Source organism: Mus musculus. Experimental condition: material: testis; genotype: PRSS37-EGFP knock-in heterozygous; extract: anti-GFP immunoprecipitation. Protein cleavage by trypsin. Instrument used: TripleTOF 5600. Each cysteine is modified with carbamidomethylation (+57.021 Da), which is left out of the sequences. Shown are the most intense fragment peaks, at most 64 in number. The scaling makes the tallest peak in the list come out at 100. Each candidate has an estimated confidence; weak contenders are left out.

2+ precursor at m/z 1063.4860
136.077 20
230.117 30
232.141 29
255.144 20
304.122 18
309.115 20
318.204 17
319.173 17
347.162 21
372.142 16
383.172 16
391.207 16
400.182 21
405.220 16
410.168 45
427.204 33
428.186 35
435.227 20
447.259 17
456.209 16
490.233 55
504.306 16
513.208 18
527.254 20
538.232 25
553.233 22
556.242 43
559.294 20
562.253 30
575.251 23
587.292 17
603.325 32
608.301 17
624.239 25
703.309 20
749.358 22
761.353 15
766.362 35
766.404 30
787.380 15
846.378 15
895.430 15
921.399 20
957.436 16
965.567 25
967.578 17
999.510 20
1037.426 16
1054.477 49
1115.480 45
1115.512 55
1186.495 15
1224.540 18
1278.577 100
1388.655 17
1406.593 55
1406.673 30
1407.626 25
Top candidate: QTNTQFQYGYEYLGNSGR
ID confidence: high, 90%
Not ruled out: none in contention
Modifications: none
Molecular formula: C93H132N26O32
Backbone bonds with an ion: 8 of 17
Protein match: Dynein axonemal heavy chain 2 (Dnah2, P0C6F1)
Position in protein: 1787-1804
Measured neutral mass: 2124.957 Da
Annotation: y2 = 232.141, y3 = 319.173, y5 = 490.233, y6 = 603.325, y8 = 895.430, y10 = 1115.512, y11 = 1278.577, b2 = 230.117, y7-NH3 = 749.358, b5-NH3 = 556.242, b6-NH3 = 703.309, precursor-H2O(2+) = 1054.477, Y immonium = 136.077